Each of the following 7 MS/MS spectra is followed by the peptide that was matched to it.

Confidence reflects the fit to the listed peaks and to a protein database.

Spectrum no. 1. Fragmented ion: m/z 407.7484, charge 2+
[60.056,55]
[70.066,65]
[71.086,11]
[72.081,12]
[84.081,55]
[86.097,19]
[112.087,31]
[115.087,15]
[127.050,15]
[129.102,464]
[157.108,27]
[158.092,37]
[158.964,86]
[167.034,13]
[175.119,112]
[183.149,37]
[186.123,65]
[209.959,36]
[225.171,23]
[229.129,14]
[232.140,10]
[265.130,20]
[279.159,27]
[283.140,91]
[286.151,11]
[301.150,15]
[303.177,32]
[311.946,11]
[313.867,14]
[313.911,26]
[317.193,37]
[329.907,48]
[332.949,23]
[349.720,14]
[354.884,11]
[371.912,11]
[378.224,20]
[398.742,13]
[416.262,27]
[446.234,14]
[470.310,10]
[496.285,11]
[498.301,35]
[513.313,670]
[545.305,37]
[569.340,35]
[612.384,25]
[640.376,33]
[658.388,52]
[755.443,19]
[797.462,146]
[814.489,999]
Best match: RIVEAAR
P(correct): 90%
Fragment matches: immonium V 72.08, immonium L/I 86.10, immonium R-NH3 112.09, y1-H2O+ 157.11, y1-NH3+ 158.09, y1+ 175.12, y2-NH3+ 229.13, y3+ 317.19, prec-H2O++ 398.74, y4+ 446.23, a4+ 470.31, b4+ 498.30, y5+ 545.31, b5+ 569.34, a6+ 612.38, b6+ 640.38, y6+ 658.39, prec+ 814.49

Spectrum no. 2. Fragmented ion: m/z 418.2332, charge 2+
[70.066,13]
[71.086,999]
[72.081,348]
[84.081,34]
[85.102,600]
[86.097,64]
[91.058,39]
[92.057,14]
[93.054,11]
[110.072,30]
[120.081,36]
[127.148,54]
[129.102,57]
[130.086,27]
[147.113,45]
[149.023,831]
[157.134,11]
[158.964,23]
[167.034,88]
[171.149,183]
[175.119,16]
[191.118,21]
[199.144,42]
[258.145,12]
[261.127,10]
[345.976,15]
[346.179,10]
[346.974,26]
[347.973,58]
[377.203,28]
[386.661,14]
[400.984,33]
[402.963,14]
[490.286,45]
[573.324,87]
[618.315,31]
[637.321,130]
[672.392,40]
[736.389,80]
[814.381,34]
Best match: VVM(+15.99)LTEK
P(correct): 99%
Fragment matches: immonium V 72.08, immonium K-NH3 84.08, immonium L/I 86.10, y1-H2O+ 129.10, y1-NH3+ 130.09, y1+ 147.11, a2+ 171.15, b2+ 199.14, y2-H2O+ 258.15, b3+ 346.18, y3+ 377.20, y4+ 490.29, y5-CH4SO+ 573.32, y5+ 637.32, y6-CH4SO+ 672.39, y6+ 736.39

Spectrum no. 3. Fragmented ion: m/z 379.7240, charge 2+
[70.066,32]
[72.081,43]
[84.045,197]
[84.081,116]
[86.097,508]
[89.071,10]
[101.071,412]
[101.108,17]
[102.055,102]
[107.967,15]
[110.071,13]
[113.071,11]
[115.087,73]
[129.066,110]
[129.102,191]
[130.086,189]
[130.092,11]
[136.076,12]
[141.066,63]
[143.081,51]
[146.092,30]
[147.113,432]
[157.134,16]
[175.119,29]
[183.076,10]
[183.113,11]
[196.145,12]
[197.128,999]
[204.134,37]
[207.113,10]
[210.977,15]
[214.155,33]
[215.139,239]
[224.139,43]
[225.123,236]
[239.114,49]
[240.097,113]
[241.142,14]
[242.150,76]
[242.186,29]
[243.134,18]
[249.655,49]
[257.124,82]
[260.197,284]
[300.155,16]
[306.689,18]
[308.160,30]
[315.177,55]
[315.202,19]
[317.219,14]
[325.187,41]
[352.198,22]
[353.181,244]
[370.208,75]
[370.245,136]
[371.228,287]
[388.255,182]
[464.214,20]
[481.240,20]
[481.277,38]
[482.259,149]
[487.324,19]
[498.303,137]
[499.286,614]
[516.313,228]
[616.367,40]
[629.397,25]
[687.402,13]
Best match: AAEVALGK
P(correct): 95%
Fragment matches: immonium V 72.08, immonium E-H2O 84.05, immonium K-NH3 84.08, immonium L/I 86.10, immonium K 101.11, immonium E 102.06, a2+ 115.09, y1-H2O+ 129.10, y1-NH3+ 130.09, b2+ 143.08, y1+ 147.11, y2+ 204.13, int. ALG 242.15, int. AEV 300.16, y3+ 317.22, b4-H2O+ 353.18, y4-H2O+ 370.25, y4-NH3+ 371.23, y4+ 388.26, y5+ 487.32, y6+ 616.37, y7+ 687.40

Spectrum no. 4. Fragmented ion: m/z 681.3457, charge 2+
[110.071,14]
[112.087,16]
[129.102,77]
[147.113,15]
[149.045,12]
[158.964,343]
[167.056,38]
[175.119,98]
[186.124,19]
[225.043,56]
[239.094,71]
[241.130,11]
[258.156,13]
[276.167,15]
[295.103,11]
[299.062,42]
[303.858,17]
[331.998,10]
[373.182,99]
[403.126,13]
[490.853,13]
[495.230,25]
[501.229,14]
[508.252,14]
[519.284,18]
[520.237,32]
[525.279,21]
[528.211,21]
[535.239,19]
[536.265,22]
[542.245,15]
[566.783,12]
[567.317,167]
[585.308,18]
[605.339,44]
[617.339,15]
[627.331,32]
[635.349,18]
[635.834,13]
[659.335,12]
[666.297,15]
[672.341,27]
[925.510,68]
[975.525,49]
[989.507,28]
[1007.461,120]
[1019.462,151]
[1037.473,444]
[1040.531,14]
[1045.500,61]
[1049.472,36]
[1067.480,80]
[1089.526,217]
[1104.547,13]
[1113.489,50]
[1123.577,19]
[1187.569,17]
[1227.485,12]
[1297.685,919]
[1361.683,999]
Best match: TRDPM(+15.99)LTLQDR
P(correct): 90%
Fragment matches: immonium R-NH3 112.09, y1+ 175.12, b2-NH3+ 241.13, b2+ 258.16, b3+ 373.18, prec-H2O++ 672.34, y8-CH4SO+ 925.51, y8+ 989.51, y9-CH4SO+ 1040.53, b10-CH4SO+ 1123.58, b10+ 1187.57, prec+ 1361.68

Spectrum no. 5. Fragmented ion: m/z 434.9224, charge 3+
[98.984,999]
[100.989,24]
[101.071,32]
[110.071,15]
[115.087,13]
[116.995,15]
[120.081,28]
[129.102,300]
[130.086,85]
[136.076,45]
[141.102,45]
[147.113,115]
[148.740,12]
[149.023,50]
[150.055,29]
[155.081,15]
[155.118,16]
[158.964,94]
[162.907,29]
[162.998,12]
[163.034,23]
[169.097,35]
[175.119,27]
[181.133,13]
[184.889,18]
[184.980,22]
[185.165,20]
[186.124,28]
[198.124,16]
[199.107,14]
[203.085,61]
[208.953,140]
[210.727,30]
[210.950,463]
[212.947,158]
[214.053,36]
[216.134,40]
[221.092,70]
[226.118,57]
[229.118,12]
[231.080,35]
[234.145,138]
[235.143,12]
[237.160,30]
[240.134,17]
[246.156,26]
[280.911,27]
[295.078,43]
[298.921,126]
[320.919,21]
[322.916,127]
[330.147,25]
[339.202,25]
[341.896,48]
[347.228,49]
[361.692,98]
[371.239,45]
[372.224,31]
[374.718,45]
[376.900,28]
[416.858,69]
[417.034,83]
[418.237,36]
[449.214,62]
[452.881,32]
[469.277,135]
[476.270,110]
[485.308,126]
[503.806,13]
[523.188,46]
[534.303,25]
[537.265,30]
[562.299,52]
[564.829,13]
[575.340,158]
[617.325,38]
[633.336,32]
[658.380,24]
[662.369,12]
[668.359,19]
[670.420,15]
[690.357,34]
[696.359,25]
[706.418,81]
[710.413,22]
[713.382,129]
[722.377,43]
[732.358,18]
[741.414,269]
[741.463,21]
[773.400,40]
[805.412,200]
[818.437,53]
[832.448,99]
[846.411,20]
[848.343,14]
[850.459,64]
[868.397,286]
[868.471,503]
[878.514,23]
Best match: REYIAGKPQIK
P(correct): 90%
Fragment matches: immonium Q 101.07, y1-H2O+ 129.10, y1-NH3+ 130.09, immonium Y 136.08, y1+ 147.11, y7++ 371.24, b3+ 449.21, y4+ 485.31, a4+ 534.30, b4+ 562.30, y10-H2O++ 564.83, b5+ 633.34, y6+ 670.42, b6+ 690.36, y7+ 741.46

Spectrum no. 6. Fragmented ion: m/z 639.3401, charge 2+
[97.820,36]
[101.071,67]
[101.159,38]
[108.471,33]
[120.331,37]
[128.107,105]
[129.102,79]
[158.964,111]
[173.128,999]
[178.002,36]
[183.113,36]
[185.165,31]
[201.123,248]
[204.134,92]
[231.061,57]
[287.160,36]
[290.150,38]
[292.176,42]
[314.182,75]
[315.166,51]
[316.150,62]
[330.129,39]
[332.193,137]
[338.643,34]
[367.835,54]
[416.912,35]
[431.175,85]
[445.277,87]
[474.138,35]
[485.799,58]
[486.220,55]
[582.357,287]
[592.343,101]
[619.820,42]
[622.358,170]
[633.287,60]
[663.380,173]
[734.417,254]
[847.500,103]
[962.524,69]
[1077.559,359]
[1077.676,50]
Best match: TVDDLAAFLQGK
P(correct): 99%
Fragment matches: immonium Q 101.07, y1-H2O+ 129.10, a2+ 173.13, b2-H2O+ 183.11, b2+ 201.12, y2+ 204.13, int. DD 231.06, int. AAF 290.15, y3-H2O+ 314.18, y3-NH3+ 315.17, b3+ 316.15, int. VDD 330.13, y3+ 332.19, b4+ 431.18, y4+ 445.28, y5+ 592.34, y6+ 663.38, y7+ 734.42, y8+ 847.50, y9+ 962.52, y10+ 1077.56

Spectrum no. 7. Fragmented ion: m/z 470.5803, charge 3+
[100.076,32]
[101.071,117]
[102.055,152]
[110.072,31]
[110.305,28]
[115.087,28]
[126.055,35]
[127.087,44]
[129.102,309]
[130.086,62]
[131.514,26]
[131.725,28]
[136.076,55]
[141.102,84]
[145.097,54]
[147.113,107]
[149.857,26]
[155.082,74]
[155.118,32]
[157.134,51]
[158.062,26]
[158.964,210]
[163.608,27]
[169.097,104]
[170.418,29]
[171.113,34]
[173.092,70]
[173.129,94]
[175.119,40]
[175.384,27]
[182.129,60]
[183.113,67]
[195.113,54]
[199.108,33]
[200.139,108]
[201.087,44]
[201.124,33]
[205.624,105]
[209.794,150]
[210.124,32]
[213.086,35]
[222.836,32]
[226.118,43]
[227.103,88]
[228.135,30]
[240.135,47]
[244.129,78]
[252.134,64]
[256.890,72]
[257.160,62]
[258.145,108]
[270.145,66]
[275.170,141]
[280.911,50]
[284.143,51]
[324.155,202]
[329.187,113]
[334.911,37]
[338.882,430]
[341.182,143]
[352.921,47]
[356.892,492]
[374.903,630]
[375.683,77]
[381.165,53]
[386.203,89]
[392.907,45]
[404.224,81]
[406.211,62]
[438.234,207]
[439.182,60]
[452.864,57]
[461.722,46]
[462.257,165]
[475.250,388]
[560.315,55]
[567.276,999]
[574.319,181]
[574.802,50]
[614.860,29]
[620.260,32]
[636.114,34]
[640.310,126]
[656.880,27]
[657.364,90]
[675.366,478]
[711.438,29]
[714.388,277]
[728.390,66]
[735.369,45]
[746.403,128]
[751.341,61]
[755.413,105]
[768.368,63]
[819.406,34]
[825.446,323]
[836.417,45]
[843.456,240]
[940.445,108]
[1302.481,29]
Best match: KDPPEPATVAEQK
P(correct): 99%
Fragment matches: immonium Q 101.07, immonium E 102.06, y1-H2O+ 129.10, y1-NH3+ 130.09, int. PA-CO 141.10, int. AT-CO 145.10, y1+ 147.11, int. AT-H2O 155.08, int. PA 169.10, int. VA 171.11, int. AT 173.09, int. TV-CO 173.13, int. TV-H2O 183.11, int. PP 195.11, int. AE 201.09, int. TV 201.12, int. DP 213.09, b2-H2O+ 226.12, b2-NH3+ 227.10, b2+ 244.13, int. PAT-H2O 252.13, y2-H2O+ 257.16, y2-NH3+ 258.15, int. PAT 270.15, y2+ 275.17, b5++ 284.14, b3-NH3+ 324.16, b3+ 341.18, y3-H2O+ 386.20, b4+ 438.23, int. DPPE 439.18, y4+ 475.25, b5+ 567.28, y5+ 574.32, y11-H2O++ 574.80, y6+ 675.37, y7-H2O+ 728.39, b7+ 735.37, y7+ 746.40, y8-H2O+ 825.45, b8+ 836.42, y8+ 843.46

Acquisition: The sample under study is from Nitrososphaera viennensis EN76. Membrane fractions were isolated by ultracentrifugation, solubilised with DDM and separated by 3-12% BN-PAGE or 15% SDS-Tricine-PAGE. Gel bands were reduced, alkylated and digested with trypsin, chymotrypsin or GluC, then desalted on C18 StageTips. Analysis by nanoLC-MS/MS on a Q Exactive HF-X with HCD. Proteins were proteolysed with trypsin. Charge deconvolution was applied to those fragments whose charge was readable.